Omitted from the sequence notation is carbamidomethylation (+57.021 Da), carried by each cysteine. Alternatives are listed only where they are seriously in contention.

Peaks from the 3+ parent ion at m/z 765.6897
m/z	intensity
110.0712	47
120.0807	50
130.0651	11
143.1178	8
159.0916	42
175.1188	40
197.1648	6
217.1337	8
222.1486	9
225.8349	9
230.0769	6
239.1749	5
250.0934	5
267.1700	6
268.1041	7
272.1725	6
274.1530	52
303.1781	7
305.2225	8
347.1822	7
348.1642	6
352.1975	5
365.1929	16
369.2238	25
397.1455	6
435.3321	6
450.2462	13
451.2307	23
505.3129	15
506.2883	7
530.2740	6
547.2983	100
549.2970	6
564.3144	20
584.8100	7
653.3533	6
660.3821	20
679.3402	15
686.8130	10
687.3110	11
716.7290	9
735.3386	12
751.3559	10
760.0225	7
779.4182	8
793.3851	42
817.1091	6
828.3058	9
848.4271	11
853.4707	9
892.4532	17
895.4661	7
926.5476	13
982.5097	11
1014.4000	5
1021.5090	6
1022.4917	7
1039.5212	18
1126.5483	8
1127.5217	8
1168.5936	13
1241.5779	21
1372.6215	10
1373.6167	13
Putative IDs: {"(+43.01)-SHEGTSGEWIWESLFHPPR": "probable"}
PTMs: carbamylation on the N-terminus; Chemical formula: C104H143N29O31; Theoretical neutral mass: 2294.0505 Da; Matched intensity: 33%; Bond coverage: 12 of 18; Protein match: AT-rich interactive domain-containing protein 2 (ARID2, Q68CP9); Organism: Homo sapiens; Measured neutral mass: 2294.047 Da; Residues whose order the peaks leave open: S1-H2, G4-E8, S13-L14
Fragment ions: y1 (175.12), y2 (272.17), y3 (369.22), y4 (506.29), y5 (653.35), y7 (853.47), y8 (982.51), y9 (1168.59), y9^2 (584.81), b2 (268.10), b3 (397.15), b8 (828.31), b9 (1014.40), y3-NH3 (352.20), b2-H2O (250.09), precursor-NH3^3 (760.02), imm. H (110.07), imm. F (120.08), imm. W (159.09)

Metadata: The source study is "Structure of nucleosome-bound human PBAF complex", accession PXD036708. Organism of origin: Homo sapiens. Experimental condition: strain: Expi293F; material: purified recombinant PBAF complex bound to acetylated nucleosome; treatment: DSS cross-linking with ADP-BeF3. Digestion was done with trypsin. The measurements used Q Exactive as the mass spectrometer and HCD for fragmentation.